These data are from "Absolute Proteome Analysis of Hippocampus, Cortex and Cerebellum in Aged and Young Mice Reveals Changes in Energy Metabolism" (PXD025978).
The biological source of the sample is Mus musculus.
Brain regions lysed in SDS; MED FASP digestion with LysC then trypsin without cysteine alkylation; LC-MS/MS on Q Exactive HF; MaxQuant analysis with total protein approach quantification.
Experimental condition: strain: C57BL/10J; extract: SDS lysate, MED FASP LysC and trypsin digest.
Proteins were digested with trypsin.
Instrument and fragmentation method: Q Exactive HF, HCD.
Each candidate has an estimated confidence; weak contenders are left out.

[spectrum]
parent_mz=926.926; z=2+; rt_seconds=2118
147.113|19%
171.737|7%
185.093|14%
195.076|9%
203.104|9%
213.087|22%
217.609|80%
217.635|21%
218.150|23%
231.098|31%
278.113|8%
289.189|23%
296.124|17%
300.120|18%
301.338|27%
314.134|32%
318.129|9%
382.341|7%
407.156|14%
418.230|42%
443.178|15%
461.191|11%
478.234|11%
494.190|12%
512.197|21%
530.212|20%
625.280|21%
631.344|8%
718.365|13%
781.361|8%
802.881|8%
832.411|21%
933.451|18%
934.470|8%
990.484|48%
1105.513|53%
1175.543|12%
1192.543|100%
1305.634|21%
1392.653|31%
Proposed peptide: ETTESLSN(deam)GTNSNVEAAK
Chance of being right: 0.99
Share of listed intensity explained: 67%
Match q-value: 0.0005
Observed mass: 1851.837 Da
Residues the ladder does not order: E1-T2, T3-E4, N13-V14
Peak labels: {"147.113": "y1", "203.104": "a2", "213.087": "b2-H2O", "218.150": "y2", "231.098": "b2", "289.189": "y3", "300.120": "internal TES-H2O", "314.134": "b3-H2O", "318.129": "internal TES", "418.230": "y4", "443.178": "b4-H2O", "461.191": "b4", "530.212": "b5-H2O", "631.344": "y6", "718.365": "y7", "802.881": "y16-H2O²⁺", "832.411": "y8", "933.451": "y9", "990.484": "y10", "1105.513": "y11", "1192.543": "y12", "1305.634": "y13", "1392.653": "y14"}